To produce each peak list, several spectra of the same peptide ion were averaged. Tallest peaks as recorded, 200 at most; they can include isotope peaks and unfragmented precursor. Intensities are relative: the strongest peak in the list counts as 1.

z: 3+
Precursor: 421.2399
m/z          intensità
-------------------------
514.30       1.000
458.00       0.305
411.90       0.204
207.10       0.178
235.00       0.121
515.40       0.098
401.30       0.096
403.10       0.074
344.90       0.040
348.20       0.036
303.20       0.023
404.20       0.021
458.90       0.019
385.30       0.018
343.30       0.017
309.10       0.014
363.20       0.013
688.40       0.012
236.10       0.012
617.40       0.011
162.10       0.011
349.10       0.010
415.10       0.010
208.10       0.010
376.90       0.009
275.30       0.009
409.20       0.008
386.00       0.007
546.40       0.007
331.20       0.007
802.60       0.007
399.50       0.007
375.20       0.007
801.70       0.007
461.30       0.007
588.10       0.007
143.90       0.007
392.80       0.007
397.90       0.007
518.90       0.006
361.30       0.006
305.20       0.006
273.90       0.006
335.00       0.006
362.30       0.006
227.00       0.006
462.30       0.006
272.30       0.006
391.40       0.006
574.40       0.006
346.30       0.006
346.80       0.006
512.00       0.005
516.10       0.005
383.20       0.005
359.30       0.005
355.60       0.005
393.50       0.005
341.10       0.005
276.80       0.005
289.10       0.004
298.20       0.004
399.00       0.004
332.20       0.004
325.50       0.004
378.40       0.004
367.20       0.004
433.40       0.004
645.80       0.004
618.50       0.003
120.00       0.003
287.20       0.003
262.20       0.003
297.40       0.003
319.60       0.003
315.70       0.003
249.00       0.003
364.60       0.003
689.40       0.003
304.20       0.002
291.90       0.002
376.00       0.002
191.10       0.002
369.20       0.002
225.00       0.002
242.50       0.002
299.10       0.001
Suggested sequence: SFILLAAHFSR
Estimated confidence: secure, 99%
PTMs: none; Formula: C60H92N16O14; Share of listed intensity explained: 67%; Cleavages seen: 4 of 10; Source protein: Pre-mRNA-splicing factor brr2 (brr2, Q9UT24); Location: 1927-1937; Species: Schizosaccharomyces pombe; Stretches of unproven order: S1-F2, A6-R11
Assigned peaks: 207.10 a2, 235.00 b2, 344.90 y6++, 348.20 b3, 401.30 y7++, 458.00 y8++, 514.30 y9++

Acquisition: This sample is of Schizosaccharomyces pombe origin. Ions fragmented via CID. Low-resolution MS/MS; allow 0.5 m/z on fragment masses.